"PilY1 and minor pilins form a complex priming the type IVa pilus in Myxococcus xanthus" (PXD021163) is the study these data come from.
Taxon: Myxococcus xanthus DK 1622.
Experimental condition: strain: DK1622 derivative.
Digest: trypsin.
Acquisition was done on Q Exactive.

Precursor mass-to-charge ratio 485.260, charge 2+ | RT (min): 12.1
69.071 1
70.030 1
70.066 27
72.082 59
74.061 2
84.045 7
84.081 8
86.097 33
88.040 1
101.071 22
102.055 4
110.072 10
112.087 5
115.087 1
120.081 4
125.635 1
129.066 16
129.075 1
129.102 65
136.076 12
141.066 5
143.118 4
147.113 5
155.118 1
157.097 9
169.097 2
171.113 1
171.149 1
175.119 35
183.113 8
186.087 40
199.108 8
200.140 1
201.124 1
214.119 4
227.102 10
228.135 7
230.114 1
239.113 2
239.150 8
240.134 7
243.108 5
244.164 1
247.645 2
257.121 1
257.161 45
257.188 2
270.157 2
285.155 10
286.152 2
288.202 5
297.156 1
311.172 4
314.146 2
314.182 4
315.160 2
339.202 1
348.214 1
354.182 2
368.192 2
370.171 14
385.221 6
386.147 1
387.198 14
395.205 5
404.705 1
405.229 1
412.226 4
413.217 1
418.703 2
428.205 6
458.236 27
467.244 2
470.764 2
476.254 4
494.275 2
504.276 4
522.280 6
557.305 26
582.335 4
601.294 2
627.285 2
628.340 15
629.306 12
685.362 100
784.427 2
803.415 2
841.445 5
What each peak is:
| m/z | ion |
|---|---|
| 70.066 | immonium P |
| 72.082 | immonium V |
| 88.040 | immonium D |
| 101.071 | a2 |
| 112.087 | immonium R-NH3 |
| 129.066 | b2 |
| 129.102 | int. GV-CO |
| 143.118 | int. AV-CO |
| 157.097 | int. GV |
| 169.097 | int. AP |
| 171.113 | int. AV |
| 175.119 | y1 |
| 186.087 | b3 |
| 214.119 | int. GVG |
| 228.135 | int. AGV |
| 257.161 | a4 |
| 285.155 | b4 |
| 339.202 | int. AVAP |
| 370.171 | y3-NH3 |
| 385.221 | a6 |
| 387.198 | y3 |
| 395.205 | b6-H2O |
| 412.226 | y9-H2O^2 |
| 413.217 | b6 |
| 458.236 | y4 |
| 476.254 | precursor-H2O^2 |
| 494.275 | b7-H2O |
| 557.305 | y5 |
| 628.340 | y6 |
| 685.362 | y7 |
| 784.427 | y8 |
| 841.445 | y9 |
Peptide candidates:
1. GAGVGAVAPDR (confidence 0.99)
Modifications: none
Calculated monoisotopic mass: 968.5039 Da
Share of listed intensity explained: 71%
Bonds covered: 8 of 10
Taxon: Myxococcus xanthus
Neutral mass: 968.505 Da